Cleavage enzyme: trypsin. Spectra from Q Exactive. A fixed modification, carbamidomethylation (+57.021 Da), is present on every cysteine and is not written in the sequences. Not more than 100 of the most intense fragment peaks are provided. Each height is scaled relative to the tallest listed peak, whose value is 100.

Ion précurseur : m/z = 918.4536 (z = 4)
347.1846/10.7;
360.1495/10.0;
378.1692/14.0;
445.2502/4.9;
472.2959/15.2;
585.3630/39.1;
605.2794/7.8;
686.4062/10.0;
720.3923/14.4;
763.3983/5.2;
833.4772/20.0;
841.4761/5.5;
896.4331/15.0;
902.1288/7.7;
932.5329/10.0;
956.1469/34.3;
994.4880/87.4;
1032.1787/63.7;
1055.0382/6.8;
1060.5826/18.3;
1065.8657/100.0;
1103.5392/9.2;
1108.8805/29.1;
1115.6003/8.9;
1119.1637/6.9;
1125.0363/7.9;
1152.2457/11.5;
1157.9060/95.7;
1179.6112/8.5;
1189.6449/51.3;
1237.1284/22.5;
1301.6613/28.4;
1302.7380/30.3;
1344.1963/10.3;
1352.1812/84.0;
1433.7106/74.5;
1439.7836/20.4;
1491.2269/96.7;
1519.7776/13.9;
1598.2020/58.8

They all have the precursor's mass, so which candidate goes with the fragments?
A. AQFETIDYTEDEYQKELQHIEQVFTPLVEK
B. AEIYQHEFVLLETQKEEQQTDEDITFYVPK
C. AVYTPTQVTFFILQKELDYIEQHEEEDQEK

AQFETIDYTEDEYQKELQHIEQVFTPLVEK, option A. For the b and y ions, the match counts are 21 for A, 0 for B and 0 for C.

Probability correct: 0.99
Peak identities: 585.3630 -> y5, 686.4062 -> y6, 833.4772 -> y7, 932.5329 -> y8, 1060.5826 -> y9, 1189.6449 -> y10, 1302.7380 -> y11, 1439.7836 -> y12, 720.3923 -> y12(2+), 1179.6112 -> y19(2+), 1237.1284 -> y20(2+), 1301.6613 -> y21(2+), 1352.1812 -> y22(2+), 1433.7106 -> y23(2+), 956.1469 -> y23(3+), 1491.2269 -> y24(2+), 994.4880 -> y24(3+), 1032.1787 -> y25(3+), 1065.8657 -> y26(3+), 1108.8805 -> y27(3+), 1157.9060 -> y28(3+), 378.1692 -> int FET